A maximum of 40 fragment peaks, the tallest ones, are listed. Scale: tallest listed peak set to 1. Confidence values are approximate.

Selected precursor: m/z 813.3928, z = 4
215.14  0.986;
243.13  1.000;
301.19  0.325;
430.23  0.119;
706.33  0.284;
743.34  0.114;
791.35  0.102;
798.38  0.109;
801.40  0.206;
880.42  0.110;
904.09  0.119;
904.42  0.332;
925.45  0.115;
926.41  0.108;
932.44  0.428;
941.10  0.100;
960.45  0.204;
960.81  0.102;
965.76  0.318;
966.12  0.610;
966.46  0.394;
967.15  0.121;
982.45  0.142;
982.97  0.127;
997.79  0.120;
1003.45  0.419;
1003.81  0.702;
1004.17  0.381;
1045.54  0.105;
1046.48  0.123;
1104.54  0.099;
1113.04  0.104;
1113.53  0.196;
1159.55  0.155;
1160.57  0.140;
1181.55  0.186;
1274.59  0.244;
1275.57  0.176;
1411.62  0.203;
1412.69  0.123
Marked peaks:
ion	m/z
a2	215.14
b2	243.13
y3	301.19
y4	430.23
y12(2+)	706.33
y14(2+)	798.38
y7	801.40
y23(3+)	904.09
y23(3+) iso1	904.42
y8	932.44
b24(3+)	941.10
y25(3+)	965.76
y9	1045.54
y27(3+)	1046.48
y19(2+)	1113.04
b10	1113.53
y10	1159.55
y20(2+)	1181.55
y11	1274.59
y12	1411.62
Proposed peptides:
#1 LELGQGQYHSIEHYALHDNIMEEIEGPK	confident
Formula: C143H216N38O47S
Share of listed intensity explained: 56%
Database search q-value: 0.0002
Observed mass: 3249.542 Da

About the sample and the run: The sample: organism: Saccharomyces cerevisiae. Digestion protease: trypsin. The peptide ions were fragmented by HCD.